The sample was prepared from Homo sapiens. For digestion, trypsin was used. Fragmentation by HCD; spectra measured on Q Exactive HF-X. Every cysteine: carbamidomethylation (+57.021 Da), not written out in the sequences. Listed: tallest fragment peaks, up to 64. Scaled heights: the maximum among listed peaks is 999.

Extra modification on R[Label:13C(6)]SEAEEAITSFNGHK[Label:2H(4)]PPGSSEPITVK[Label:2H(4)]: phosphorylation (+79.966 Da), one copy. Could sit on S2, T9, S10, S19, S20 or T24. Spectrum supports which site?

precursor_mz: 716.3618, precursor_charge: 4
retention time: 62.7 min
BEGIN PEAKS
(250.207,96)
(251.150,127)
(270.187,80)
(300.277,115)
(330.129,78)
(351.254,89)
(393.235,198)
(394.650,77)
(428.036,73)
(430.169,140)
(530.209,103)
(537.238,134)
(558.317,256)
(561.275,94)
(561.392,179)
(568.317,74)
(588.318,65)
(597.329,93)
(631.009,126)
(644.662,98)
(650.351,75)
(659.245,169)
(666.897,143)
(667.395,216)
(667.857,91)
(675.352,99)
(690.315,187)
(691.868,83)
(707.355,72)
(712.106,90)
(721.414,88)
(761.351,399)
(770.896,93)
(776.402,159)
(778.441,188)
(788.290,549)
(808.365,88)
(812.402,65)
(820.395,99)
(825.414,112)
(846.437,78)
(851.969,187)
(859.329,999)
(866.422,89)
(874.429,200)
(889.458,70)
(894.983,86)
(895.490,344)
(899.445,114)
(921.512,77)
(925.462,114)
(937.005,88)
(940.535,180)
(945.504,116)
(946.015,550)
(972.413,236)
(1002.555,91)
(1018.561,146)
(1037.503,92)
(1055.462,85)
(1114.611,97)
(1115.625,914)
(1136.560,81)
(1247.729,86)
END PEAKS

The observation of b6 at 788.290, b7 at 859.329 and y18^2 at 946.015 is consistent with S2 and inconsistent with T9. Checked against b6 at 788.290, b7 at 859.329 and y18^2 at 946.015: S2 fits, no fit for S10. The observation of b7 at 859.329, y18^2 at 946.015 and y11 at 1115.625 is consistent with S2 and inconsistent with S19. The modification lies on S2, hence R[Label:13C(6)]S[Phospho]EAEEAITSFNGHK[Label:2H(4)]PPGSSEPITVK[Label:2H(4)].

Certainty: 99%
Fragment ions: [(859.329, "b7"), (1115.625, "y11"), (946.015, "y18^2"), (788.290, "b6"), (761.351, "b7-98"), (895.490, "y17^2"), (558.317, "y11^2"), (972.413, "b8"), (874.429, "b8-98"), (778.441, "y15^2"), (690.315, "b6-98"), (851.969, "y16^2"), (561.392, "y5"), (659.245, "b5"), (1018.561, "y10"), (430.169, "b7^2"), (537.238, "b9^2"), (631.009, "y18^3"), (825.414, "b15-98^2"), (530.209, "b4"), (250.207, "y2"), (561.275, "b5-98"), (597.329, "y17^3"), (1002.555, "y19^2"), (712.106, "p-17^4"), (351.254, "y3"), (721.414, "y14^2"), (937.005, "y18-18^2"), (1247.729, "y12"), (1055.462, "b9-18"), (691.868, "p-98^4"), (270.187, "int(HK[Label:2H(4)])"), (330.129, "b2"), (394.650, "b6^2"), (921.512, "y9"), (568.317, "y16^3")]